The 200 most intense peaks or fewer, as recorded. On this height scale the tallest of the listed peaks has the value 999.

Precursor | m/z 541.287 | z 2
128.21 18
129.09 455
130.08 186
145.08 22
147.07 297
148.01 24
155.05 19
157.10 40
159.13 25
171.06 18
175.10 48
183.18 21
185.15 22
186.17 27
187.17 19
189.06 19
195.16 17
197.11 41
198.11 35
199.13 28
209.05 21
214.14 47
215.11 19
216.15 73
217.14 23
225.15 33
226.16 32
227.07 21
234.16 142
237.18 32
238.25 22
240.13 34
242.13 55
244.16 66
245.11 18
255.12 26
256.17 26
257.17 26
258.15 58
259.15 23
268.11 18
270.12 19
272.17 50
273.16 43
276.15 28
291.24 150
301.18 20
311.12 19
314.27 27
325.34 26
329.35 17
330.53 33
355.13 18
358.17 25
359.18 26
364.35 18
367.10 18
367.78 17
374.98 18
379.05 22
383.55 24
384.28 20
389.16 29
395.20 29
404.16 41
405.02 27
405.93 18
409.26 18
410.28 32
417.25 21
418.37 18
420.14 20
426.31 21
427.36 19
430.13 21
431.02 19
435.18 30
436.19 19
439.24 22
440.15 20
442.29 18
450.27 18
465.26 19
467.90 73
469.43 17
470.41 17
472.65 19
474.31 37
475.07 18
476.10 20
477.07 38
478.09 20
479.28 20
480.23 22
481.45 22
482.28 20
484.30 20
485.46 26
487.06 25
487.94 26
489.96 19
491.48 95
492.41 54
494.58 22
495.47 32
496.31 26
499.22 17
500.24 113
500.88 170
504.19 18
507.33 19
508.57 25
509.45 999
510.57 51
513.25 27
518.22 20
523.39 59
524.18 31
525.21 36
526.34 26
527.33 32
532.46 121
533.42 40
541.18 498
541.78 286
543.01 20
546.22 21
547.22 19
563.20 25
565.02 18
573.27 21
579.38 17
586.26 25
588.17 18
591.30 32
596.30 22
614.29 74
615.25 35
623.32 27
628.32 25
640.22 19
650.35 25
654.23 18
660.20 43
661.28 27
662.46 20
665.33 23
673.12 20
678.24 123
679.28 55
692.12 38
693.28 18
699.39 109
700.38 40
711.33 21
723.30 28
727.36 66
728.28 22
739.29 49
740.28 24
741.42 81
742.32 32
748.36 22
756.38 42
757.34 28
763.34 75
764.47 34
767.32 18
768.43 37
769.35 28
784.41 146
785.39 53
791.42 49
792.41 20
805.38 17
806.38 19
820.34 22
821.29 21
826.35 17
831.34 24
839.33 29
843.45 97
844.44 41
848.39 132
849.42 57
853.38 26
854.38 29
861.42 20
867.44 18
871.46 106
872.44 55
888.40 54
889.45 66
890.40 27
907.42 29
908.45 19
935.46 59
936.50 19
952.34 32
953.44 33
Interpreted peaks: y1+ +K at 147.07 | y2+ +S at 234.16 | y3+ +G at 291.24 | y4+ +L at 404.16 | y5+ +S at 491.48 | y7+ +SS at 665.33 | b3+ +RLM(ox) at 417.25 | b5+ +SS at 591.30 | b6+ +S at 678.24 | b7+ +L at 791.42 | b8+ +G at 848.39 | b9+ +S at 935.46 | b5-H2O+ at 573.27 | a1+ at 129.09 | parent-H2O++ at 532.46 | b6+ isotope at 679.28 | b7+ isotope at 792.41 | b8+ isotope at 849.42 | b9+ isotope at 936.50
Proposed peptide: RLM(ox)SSSLGSK - favoured, 75%

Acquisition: The sample is from Mus musculus. Experimental condition: material: endothelial cells. Analysis was carried out on Orbitrap Fusion Lumos. Low-resolution MS/MS; allow 0.5 m/z on fragment masses.